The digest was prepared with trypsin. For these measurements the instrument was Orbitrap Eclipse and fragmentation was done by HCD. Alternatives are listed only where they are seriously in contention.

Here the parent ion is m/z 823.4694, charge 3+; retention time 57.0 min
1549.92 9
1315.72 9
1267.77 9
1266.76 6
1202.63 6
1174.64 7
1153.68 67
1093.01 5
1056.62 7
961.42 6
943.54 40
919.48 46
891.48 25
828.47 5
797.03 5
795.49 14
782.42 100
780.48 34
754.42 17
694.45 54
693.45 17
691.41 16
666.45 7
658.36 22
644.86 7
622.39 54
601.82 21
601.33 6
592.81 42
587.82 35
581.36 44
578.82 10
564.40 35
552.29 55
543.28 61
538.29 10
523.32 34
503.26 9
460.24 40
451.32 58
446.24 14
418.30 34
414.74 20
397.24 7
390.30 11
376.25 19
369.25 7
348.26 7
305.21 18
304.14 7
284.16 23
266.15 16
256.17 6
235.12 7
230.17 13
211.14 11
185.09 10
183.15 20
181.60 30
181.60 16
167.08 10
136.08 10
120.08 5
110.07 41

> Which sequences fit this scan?
(tmtpro)-AFVC(cam)HPSVLPIYSELK(tmtpro), 99%

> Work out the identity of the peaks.
451.32 y1, 564.40 y2, 693.45 y3, 780.48 y4, 943.54 y5, 1056.62 y6, 1153.68 y7, 1266.76 y8, 1549.92 y11, 376.25 b1, 523.32 b2, 622.39 b3, 782.42 b4, 919.48 b5, 460.24 b5++, 552.29 b7++, 1202.63 b8, 601.82 b8++, 1315.72 b9, 658.36 b9++, 543.28 b7-H2O++, 592.81 b8-H2O++, 754.42 b11-H2O++, 348.26 a1, 891.48 a5, 1174.64 a8, 167.08 int(PS-H2O), 183.15 int(LP-CO), 185.09 int(PS), 211.14 int(LP), 235.12 int(HP), 266.15 int(PSV-H2O), 284.16 int(PSV), 397.24 int(PSVL), 110.07 immonium H, 120.08 immonium F, 136.08 immonium Y, 305.21 intact tag, 1267.77 y8 iso1

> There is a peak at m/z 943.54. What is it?
Ion y5 is the peak at m/z 943.54: the last 5 residues (YSELK), charge 1+.

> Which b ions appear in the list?
b1, b2, b3, b4, b5, b7, b8 and b9.

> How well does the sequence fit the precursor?
A theoretical m/z of 823.4671 puts the error at +2.8 ppm.

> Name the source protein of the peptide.
Sodium-coupled neutral amino acid symporter 1 (Slc38a1, Q8K2P7), residues 283 to 298.